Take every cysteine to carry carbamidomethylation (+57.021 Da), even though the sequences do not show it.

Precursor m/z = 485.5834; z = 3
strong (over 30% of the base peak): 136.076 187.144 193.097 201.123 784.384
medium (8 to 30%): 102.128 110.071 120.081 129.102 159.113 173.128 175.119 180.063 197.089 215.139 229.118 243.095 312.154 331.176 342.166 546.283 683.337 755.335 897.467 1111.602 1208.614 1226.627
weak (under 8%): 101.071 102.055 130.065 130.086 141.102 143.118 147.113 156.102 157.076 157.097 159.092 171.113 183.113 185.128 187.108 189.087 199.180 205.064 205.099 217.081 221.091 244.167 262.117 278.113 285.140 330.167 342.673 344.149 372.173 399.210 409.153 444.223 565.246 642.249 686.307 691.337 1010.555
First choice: DLDTLLTHFSHR (prob. 0.99)
Formula: C64H99N19O20; Explained intensity: 53%; Bond coverage: 9 of 11; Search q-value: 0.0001; Species: Danio rerio; Neutral mass: 1453.728 Da; Order not fixed by the main ion series: D1-L2, S10-H11
Fragment assignments: 175.119: y1, 399.210: y3, 546.283: y4, 683.337: y5, 784.384: y6, 897.467: y7, 1010.555: y8, 1111.602: y9, 1226.627: y10, 229.118: b2, 344.149: b3, 1208.614: y10-H2O, 201.123: a2, 187.144: internal TL-CO, 189.087: internal DT-CO, 215.139: internal TL, 217.081: internal DT, 312.154: internal LDT-H2O, 330.167: internal LDT, 110.071: imm H, 120.081: imm F

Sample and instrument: The analysed material came from Danio rerio. 25 larval heads lysed in LYSE buffer with beads and sonication; iST kit (PreOmics) digestion; C18 nano-LC (Ultimate 3000 RSLCnano) on Q Exactive, HCD; MaxQuant label-free quantification. The sample: material: larval heads. Enzyme: trypsin. Note that the instrument was Q Exactive. Peaks come from MaxQuant's processed lists, in which most multiply charged fragments are given as 1+.